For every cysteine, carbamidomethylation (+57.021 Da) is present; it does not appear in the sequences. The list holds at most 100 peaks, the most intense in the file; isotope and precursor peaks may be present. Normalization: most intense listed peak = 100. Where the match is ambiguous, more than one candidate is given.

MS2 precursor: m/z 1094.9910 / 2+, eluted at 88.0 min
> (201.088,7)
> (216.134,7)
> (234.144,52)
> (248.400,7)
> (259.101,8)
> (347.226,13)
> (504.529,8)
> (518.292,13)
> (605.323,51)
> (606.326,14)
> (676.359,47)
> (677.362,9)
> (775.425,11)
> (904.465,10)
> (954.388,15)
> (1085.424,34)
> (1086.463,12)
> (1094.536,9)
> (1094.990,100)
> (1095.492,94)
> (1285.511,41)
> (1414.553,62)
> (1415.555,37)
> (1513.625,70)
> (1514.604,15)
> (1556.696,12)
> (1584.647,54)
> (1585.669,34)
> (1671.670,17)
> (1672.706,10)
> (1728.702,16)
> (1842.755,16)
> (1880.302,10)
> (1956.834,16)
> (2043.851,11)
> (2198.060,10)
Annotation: y2 = 234.14; y3 = 347.23; y5 = 518.29; y6 = 605.32; y7 = 676.36; y8 = 775.43; y9 = 904.47; b8 = 954.39; b9 = 1085.42; b11 = 1285.51; b12 = 1414.55; b13 = 1513.63; b14 = 1584.65; b15 = 1671.67; b16 = 1728.70; b17 = 1842.76; y2-H2O = 216.13; parent-NH3++ = 1086.46; parent++ = 1094.99; AE internal = 201.09; SGN internal = 259.10; y6 isotope = 606.33; y7 isotope = 677.36; parent++ isotope = 1095.49; b12 isotope = 1415.56
Likeliest peptide: (pyro)-QAQQDRDEMAEEVASGNLSK
Match confidence: almost certain
Calculated mass: 2187.9702 Da | Precursor mass error: -1.3 ppm | Share of listed intensity explained: 85% | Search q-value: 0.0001 | Source protein: Myosin-14 (Myh14, Q6URW6) | Residues: 1726-1745 | Taxon: Mus musculus | Residues the ladder does not order: Q1-E8, A10-E11, S19-K20

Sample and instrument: Sampled organism(s): Mus musculus. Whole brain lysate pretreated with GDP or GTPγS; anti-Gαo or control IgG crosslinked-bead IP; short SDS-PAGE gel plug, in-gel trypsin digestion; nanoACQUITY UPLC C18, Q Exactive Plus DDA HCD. Conditions of this sample: material: whole brain lysate immunoprecipitate; treatment: anti-Gαo IP, GTPγS; dose: 100 µM nucleotide; extract: gel plug in-gel tryptic digest. Enzyme: trypsin. Mass spectrometer: Q Exactive Plus. Fragmentation method: HCD.